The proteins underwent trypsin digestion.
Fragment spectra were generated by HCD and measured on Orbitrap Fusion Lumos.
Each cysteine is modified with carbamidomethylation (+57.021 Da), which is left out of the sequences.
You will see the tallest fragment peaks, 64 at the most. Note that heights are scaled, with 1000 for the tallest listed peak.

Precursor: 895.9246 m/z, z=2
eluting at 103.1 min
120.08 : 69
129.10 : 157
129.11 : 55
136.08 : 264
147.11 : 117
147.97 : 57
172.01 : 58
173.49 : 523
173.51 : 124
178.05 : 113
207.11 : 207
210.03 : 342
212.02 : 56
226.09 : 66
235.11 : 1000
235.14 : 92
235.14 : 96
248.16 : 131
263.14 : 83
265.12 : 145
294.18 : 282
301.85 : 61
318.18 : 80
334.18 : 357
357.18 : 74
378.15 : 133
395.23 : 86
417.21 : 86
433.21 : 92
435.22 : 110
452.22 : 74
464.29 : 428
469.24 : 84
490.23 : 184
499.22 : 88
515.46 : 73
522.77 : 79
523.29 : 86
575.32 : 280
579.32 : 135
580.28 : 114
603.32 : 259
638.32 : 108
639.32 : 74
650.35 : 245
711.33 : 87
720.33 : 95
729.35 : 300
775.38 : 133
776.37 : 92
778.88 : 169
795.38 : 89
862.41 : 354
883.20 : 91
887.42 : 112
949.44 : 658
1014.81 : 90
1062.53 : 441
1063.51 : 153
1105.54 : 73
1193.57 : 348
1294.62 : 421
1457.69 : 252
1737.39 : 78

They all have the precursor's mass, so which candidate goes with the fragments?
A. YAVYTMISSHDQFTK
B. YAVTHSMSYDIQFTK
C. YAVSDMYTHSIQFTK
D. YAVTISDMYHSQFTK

A
b and y ions matched in the spectrum: 16 for A, 10 for B, 9 for C and 10 for D.

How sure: confident
Peak labels: 120.08 [imm. F]; 129.10 [y1-18]; 136.08 [imm. Y]; 147.11 [y1]; 207.11 [a2]; 235.11 [b2]; 235.14 [int VY-28]; 248.16 [y2]; 263.14 [int VY]; 265.12 [int YT]; 334.18 [b3]; 395.23 [y3]; 522.77 [y9-18^2]; 523.29 [y4]; 580.28 [b5-18]; 638.32 [y5]; 711.33 [b6-18]; 720.33 [y12-18^2]; 729.35 [y12^2]; 775.38 [y6]; 778.88 [y13^2]; 862.41 [y7]; 887.42 [precursor-17^2]; 949.44 [y8]; 1062.53 [y9]; 1193.57 [y10]; 1294.62 [y11]; 1457.69 [y12]